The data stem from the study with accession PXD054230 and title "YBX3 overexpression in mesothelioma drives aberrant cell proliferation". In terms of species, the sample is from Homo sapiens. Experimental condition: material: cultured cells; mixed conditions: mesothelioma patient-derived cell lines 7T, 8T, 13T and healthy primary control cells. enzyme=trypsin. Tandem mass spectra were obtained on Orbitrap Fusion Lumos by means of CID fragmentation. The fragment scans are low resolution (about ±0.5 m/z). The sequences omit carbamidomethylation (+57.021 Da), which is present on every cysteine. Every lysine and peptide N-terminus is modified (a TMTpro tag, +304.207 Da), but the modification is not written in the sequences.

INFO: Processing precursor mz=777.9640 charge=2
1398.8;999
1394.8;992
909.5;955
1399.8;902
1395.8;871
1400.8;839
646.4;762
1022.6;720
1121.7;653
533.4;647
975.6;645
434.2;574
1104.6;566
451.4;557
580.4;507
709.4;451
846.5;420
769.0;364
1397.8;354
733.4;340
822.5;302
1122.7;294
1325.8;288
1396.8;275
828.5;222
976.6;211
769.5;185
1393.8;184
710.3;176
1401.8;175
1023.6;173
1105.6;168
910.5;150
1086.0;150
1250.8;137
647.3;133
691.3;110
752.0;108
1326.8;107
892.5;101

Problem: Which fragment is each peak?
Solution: 451.4 = y1 +K, 580.4 = y2 +E, 709.4 = y3 +E, 822.5 = y4 +L, 909.5 = y5 +S, 1022.6 = y6 +L, 1121.7 = y7 +V, 434.2 = b1 +E, 533.4 = b2 +V, 646.4 = b3 +L, 733.4 = b4 +S, 846.5 = b5 +L, 975.6 = b6 +E, 1104.6 = b7 +E, 892.5 = y5-NH3, 828.5 = b5-H2O, 769.0 = precursor-H2O++, 647.3 = b3 M+1, 710.3 = y3 M+1, 910.5 = y5 M+1, 976.6 = b6 M+1, 1023.6 = y6 M+1, 1105.6 = b7 M+1, 1122.7 = y7 M+1

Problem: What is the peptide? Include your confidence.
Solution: EVLSLEEK (confidence 99%)

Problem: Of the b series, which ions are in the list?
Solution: b1, b2, b3, b4, b5, b6 and b7.